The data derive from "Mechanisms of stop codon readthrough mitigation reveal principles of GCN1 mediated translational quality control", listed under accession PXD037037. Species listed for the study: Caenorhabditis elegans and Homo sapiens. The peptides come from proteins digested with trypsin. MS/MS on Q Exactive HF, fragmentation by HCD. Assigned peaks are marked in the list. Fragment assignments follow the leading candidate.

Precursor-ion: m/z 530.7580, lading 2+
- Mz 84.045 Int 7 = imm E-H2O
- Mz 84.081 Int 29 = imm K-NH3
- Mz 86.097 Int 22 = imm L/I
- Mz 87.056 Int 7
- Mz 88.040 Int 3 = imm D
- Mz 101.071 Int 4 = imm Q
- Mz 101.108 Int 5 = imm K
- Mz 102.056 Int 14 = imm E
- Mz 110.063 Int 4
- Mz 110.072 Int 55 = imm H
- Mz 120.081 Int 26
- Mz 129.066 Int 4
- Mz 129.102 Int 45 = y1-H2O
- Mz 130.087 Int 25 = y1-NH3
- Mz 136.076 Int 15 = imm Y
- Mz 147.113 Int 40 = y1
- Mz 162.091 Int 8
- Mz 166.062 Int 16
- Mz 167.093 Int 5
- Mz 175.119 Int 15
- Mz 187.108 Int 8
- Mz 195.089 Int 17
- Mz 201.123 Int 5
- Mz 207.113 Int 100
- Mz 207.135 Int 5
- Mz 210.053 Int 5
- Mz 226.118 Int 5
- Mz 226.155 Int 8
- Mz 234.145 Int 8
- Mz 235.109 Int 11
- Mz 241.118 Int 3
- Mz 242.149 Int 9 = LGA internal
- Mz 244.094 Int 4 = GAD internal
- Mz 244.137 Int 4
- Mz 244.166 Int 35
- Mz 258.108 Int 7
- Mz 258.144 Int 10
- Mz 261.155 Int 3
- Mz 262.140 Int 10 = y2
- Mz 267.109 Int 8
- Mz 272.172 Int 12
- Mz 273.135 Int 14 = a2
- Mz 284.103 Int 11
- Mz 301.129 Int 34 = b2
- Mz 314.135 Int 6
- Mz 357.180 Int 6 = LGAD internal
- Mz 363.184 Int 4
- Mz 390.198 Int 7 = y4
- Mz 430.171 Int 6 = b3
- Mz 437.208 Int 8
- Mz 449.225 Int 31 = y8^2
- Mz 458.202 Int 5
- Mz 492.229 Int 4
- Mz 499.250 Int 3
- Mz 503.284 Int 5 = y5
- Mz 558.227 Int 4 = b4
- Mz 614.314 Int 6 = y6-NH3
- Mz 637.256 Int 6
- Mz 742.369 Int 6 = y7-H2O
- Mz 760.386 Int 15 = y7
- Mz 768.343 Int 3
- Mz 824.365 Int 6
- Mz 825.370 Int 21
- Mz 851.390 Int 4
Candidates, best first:
* YHEQLGADK - 99%
Modifications: none; Molecular formula: C46H69N13O16; Calculated mass: 1059.4985 Da; Cleavages seen: 7 of 8; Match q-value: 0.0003; Taxon: Caenorhabditis elegans; Order not fixed by the main ion series: G6-A7